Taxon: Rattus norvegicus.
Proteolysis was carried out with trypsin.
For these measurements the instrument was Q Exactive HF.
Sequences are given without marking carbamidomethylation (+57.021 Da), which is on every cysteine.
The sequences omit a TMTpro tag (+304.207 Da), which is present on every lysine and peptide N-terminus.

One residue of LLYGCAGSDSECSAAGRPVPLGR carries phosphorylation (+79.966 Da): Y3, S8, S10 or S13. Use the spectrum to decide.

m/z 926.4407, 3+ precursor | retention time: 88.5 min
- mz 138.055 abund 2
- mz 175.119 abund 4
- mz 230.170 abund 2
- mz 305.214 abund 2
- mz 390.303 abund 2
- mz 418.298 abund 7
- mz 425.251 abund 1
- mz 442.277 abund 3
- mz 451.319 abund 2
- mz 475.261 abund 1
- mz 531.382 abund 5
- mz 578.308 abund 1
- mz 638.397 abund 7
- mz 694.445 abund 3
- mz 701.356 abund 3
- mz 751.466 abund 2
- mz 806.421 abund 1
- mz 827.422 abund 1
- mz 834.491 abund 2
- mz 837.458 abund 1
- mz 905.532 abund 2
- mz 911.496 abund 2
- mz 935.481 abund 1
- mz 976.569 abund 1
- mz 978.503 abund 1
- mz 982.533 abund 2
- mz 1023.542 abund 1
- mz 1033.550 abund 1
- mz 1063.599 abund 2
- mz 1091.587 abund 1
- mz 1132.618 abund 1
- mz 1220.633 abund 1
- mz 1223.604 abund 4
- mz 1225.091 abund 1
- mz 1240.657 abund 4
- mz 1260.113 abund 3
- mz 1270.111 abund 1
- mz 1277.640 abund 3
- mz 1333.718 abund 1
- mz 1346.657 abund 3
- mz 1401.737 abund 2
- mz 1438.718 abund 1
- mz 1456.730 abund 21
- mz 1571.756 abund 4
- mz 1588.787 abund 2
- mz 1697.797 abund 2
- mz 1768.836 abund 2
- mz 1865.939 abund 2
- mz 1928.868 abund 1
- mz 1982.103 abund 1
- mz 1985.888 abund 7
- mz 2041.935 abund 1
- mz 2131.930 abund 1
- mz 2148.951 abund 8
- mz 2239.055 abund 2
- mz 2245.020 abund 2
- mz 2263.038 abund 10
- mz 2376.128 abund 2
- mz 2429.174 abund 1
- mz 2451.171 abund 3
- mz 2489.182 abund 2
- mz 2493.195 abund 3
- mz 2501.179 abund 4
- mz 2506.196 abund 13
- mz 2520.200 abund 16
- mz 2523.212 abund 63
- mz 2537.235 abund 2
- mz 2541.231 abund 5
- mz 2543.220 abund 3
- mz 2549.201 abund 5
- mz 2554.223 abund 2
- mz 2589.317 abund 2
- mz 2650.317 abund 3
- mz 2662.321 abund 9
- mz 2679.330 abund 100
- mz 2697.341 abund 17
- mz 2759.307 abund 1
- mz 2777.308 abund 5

Localization to S8 is in line with y14 at 1456.730 and y15 at 1571.756; localization to S10 is not. A modification at S8 accounts for b3 at 694.445, b5 at 911.496 and b6 at 982.533, whereas one at Y3 does not. The assignment to S8 agrees with y12 at 1240.657, y14 at 1456.730 and y15 at 1571.756, while the assignment to S13 does not. The modification is placed on S8, which gives LLYGCAGS(+79.97)DSECSAAGRPVPLGR.

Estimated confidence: 99%
Annotated peaks:
- 175.119: y1
- 305.214: cleaved tag
- 390.303: a1
- 418.298: b1
- 425.251: y4-17
- 442.277: y4
- 531.382: b2
- 638.397: y6
- 694.445: b3
- 751.466: b4
- 834.491: y8-17
- 905.532: y9-17
- 911.496: b5
- 976.569: y10-17
- 982.533: b6
- 1063.599: y11-17
- 1223.604: b9-98
- 1240.657: y12
- 1438.718: y14-18
- 1456.730: y14
- 1571.756: y15
- 1697.797: y17-98
- 1768.836: y18-98
- 1928.868: y19-98
- 1985.888: y20-98
- 2041.935: b17-98
- 2148.951: y21-98
- 2777.308: parent